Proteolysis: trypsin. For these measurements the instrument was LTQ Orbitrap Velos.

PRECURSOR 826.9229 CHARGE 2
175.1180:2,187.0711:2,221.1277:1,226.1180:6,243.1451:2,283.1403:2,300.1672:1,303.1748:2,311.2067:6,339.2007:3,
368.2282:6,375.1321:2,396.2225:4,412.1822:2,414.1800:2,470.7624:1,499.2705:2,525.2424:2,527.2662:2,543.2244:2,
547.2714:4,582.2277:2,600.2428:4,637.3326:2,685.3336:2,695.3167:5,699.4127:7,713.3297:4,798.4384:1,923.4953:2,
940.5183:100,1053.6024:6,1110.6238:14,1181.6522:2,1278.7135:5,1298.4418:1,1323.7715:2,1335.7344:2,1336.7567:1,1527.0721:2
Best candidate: GEMGPAGIP[Oxidation]GAP[Oxidation]GLIGAR (70%) / something unlisted (30%)
Observed mass: 1651.831 Da
Identified fragments:
mz,ion
175.1180,y1
187.0711,b2
226.1180,GPA internal
283.1403,GPAG internal
303.1748,y3
339.2007,PAGI internal
375.1321,b4
412.1822,P[Oxidation]GAP[Oxidation]G internal
470.7624,y10++
543.2244,b6
582.2277,b7-H2O
600.2428,b7
685.3336,a8
695.3167,b8-H2O
699.4127,y7
713.3297,b8
923.4953,y10-NH3
940.5183,y10
1053.6024,y11
1110.6238,y12
1181.6522,y13
1278.7135,y14
1335.7344,y15